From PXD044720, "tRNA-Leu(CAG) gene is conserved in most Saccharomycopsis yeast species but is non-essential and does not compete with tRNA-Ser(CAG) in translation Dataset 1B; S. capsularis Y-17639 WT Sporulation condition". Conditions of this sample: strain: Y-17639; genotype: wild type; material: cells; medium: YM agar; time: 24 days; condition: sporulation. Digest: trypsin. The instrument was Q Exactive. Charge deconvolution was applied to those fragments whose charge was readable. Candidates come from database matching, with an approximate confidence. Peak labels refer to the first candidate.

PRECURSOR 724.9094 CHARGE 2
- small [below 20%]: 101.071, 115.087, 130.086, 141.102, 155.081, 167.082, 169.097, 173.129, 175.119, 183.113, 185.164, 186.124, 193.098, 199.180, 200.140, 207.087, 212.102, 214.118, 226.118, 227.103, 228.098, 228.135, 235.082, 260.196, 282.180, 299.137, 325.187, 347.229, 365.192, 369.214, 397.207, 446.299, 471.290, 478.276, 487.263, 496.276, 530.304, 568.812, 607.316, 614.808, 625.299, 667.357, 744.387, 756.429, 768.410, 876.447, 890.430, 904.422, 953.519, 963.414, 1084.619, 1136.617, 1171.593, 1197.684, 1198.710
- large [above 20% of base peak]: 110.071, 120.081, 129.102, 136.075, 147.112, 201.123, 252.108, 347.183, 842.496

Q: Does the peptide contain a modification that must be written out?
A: Negative.

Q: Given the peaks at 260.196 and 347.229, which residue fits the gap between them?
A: The interval measures 87.033 and matches serine (S), residue mass 87.032.

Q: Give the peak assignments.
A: 147.112 y1 | 260.196 y2 | 347.229 y3 | 446.299 y4 | 842.496 y8 | 1084.619 y10 | 252.108 b2 | 365.192 b3 | 478.276 b4 | 607.316 b5 | 890.430 b8 | 129.102 y1-H2O | 130.086 y1-NH3 | 953.519 y9-H2O | 235.082 b2-NH3 | 347.183 b3-H2O | 173.129 int. SI-CO | 183.113 int. SI-H2O | 200.140 int. NI-CO | 201.123 int. SI | 227.103 int. EP | 228.135 int. NI | 397.207 int. PEGL | 496.276 int. PEGLV | 110.071 immonium H

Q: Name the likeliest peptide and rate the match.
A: HNILEPEGLVSIK
Estimated confidence: very high, 99%

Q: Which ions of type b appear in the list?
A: b2, b3, b4, b5 and b8.

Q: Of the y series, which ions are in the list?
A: y1, y2, y3, y4, y8 and y10.

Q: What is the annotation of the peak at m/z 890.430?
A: The ion at m/z 890.430 is b8, corresponding to the first 8 residues (HNILEPEG), charge 1+.